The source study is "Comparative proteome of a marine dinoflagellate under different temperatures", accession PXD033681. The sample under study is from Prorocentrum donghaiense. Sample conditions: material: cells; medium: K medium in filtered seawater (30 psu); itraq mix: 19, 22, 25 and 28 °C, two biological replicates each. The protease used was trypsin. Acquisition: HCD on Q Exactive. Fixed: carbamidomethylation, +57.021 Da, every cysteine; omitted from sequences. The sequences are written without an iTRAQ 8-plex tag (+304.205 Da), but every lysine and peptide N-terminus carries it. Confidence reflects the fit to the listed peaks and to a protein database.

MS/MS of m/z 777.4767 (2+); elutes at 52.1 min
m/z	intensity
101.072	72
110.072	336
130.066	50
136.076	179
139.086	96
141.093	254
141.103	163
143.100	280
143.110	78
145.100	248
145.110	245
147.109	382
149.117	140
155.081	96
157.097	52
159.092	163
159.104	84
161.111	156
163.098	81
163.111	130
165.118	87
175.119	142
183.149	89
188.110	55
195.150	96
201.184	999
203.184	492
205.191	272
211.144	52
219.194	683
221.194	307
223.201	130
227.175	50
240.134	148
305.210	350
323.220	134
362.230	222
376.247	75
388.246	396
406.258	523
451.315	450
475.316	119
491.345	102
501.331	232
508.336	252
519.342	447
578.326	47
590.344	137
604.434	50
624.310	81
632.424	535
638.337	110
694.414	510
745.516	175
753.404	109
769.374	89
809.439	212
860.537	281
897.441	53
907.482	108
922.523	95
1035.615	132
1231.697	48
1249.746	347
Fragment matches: [(159.092, "imm W"), (305.210, "tag ion"), (406.258, "b1"), (451.315, "y1"), (491.345, "a2"), (501.331, "b2-H2O"), (508.336, "y2"), (519.342, "b2"), (604.434, "a3"), (632.424, "b3"), (694.414, "y3"), (809.439, "y4"), (860.537, "b5"), (922.523, "y5"), (1035.615, "y6")]
Possible sequences:
#1 TIIIDWGK (prob. 99%)
Modifications: only the fixed ones
Chemical formula: C59[13C]14H120N16[15N]2O18
Theoretical neutral mass: 1552.9438 Da
Intensity explained: 33%
Bonds covered: 7 of 7
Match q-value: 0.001
Observed mass: 1552.939 Da